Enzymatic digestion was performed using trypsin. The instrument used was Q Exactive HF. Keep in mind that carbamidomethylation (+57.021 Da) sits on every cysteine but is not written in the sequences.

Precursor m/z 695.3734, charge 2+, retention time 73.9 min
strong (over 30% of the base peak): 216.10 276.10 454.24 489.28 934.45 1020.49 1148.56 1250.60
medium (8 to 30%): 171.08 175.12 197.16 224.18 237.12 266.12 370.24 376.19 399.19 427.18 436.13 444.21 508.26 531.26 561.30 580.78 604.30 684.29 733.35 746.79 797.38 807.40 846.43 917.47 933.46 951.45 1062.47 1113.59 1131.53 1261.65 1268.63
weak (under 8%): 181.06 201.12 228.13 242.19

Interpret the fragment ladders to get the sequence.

The precursor at m/z 695.3734, charge 2+, has a neutral mass of 1388.732 Da.

The y series goes from the C-terminus, and its starting value is water plus a proton (19.018):
y1 175.12: +156.10 = R
y3 376.19: +201.07 = a gap, perhaps N + S
y4 489.28: +113.09 = L/I
y5 604.30: +115.02 = D
y6 733.35: +129.05 = E
y7 846.43: +113.08 = L/I
y8 933.46: +87.03 = S
y9 1020.49: +87.03 = S
y10 1148.56: +128.07 = Q
From the last y ion to the intact peptide (MH+): 241.18 = a gap, perhaps K + L/I

From the N-terminus, the b series, with one proton (1.007) as its origin:
b2 242.19: +241.18 = a gap, perhaps K + L/I
b3 370.24: +128.05 = Q

From these steps alone: (241.18 Da)QSSLEDL(201.07 Da)R. Leu and Ile weigh the same, so both are written L.

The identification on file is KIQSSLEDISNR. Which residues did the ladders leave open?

KI weighs 241.179, for the gap of 241.18.
SN weighs 201.075, for the gap of 201.07.
The whole peptide comes to 1388.726 Da, against 1388.732 measured.

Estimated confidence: strong, 90%
Fragment annotation: 175.12 -> y_1; 201.12 -> int SL; 216.10 -> int QS; 224.18 -> b_2-H2O; 242.19 -> b_2; 370.24 -> b_3; 376.19 -> y_3; 489.28 -> y_4; 604.30 -> y_5; 733.35 -> y_6; 846.43 -> y_7; 933.46 -> y_8; 1020.49 -> y_9; 1131.53 -> y_10-NH3; 1148.56 -> y_10